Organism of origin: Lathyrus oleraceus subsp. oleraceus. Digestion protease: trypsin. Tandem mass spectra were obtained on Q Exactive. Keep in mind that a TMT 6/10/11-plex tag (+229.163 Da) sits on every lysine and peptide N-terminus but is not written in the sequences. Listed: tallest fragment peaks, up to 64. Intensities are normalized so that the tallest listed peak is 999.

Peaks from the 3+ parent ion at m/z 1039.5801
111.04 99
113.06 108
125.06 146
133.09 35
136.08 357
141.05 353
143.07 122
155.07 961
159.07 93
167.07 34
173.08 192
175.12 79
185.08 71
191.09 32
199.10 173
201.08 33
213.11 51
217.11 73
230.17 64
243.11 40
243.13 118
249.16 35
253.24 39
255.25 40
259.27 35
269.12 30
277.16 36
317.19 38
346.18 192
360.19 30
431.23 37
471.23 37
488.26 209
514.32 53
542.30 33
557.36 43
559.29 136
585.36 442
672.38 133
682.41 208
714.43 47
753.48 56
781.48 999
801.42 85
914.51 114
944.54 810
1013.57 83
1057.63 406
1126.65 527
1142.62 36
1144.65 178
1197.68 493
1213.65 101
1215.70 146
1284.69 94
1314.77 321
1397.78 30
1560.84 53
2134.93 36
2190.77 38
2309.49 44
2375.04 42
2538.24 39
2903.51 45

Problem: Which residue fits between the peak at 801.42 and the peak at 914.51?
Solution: The step is 113.09; leucine or isoleucine (L/I) has residue mass 113.08 and matches it.

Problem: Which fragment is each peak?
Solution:
mz,ion
136.08,Imm-Y
175.12,y1
230.17,intact tag
243.11,internal-AGN
243.13,internal-LE
249.16,internal-YL-CO
277.16,internal-YL
317.19,y3
360.19,internal-PVY
431.23,y4
471.23,y5-NH3
488.26,y5
514.32,b4
557.36,a5
559.29,y6
585.36,b5
672.38,y7
682.41,b6
753.48,a7
781.48,b7
801.42,y8
914.51,y9
944.54,b8
1013.57,y10
1057.63,b9
1126.65,b10-H2O
1142.62,y11
1144.65,b10
1197.68,b11-H2O
1213.65,y12
1215.70,b11
1284.69,y13
1314.77,b12
1397.78,y14
1560.84,y15

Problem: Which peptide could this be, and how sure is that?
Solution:
- VGAGAPVYLSAVLEYLAAEVLELAGNAAR (99%)

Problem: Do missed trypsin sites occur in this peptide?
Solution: Zero missed sites.

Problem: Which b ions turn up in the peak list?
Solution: b4, b5, b6, b7, b8, b9, b10, b11 and b12.

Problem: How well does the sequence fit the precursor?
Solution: The m/z should be 1039.5780 in theory, so the error is +2.1 ppm.